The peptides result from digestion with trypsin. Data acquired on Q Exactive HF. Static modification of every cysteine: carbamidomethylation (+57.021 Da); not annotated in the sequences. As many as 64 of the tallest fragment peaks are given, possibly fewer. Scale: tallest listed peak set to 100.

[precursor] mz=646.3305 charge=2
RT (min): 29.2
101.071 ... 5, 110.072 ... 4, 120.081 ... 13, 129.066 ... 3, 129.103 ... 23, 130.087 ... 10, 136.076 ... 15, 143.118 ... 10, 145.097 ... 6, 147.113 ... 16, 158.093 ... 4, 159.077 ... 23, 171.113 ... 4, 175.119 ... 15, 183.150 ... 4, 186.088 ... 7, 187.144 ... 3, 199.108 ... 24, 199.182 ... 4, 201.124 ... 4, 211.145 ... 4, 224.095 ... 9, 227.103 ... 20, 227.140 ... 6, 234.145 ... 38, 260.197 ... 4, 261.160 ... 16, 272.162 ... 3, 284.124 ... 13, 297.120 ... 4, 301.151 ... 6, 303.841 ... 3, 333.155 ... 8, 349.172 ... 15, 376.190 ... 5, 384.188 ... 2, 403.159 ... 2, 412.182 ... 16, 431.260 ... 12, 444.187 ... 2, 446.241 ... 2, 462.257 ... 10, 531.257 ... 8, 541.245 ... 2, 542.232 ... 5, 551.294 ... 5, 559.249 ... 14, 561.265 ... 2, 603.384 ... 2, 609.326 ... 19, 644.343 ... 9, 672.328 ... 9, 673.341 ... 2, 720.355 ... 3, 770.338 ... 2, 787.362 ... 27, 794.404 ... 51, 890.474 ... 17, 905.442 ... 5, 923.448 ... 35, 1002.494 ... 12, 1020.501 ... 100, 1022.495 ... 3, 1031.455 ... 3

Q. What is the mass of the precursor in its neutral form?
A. The calculation (m/z − 1.00728) × 2 returns 1290.646 Da.

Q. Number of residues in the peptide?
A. It has 12 residues.

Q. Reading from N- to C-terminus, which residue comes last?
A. It is lysine (K).

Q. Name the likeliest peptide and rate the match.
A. SAIPEGQFIDSK (confidence 99%)

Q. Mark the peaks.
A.
101.07,immonium Q
120.08,immonium F
129.10,y1-H2O
130.09,y1-NH3
147.11,y1
158.09,internal-GQ-CO
159.08,b2
183.15,internal-IP-CO
186.09,internal-GQ
199.11,internal-PE-CO
211.15,internal-IP
227.10,internal-PE
234.15,y2
261.16,internal-FI
272.16,b3
284.12,internal-PEG
333.16,internal-GQF
349.17,y3
376.19,internal-FID
412.18,internal-PEGQ
446.24,internal-GQFI
462.26,y4
559.25,internal-PEGQF
609.33,y5
720.36,y6-NH3
794.40,y7
905.44,y8-H2O
923.45,y8
1002.49,y9-H2O
1020.50,y9

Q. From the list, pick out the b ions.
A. b2 and b3.

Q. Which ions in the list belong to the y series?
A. y1, y2, y3, y4, y5, y7, y8 and y9.

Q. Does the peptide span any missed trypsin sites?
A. Zero missed sites.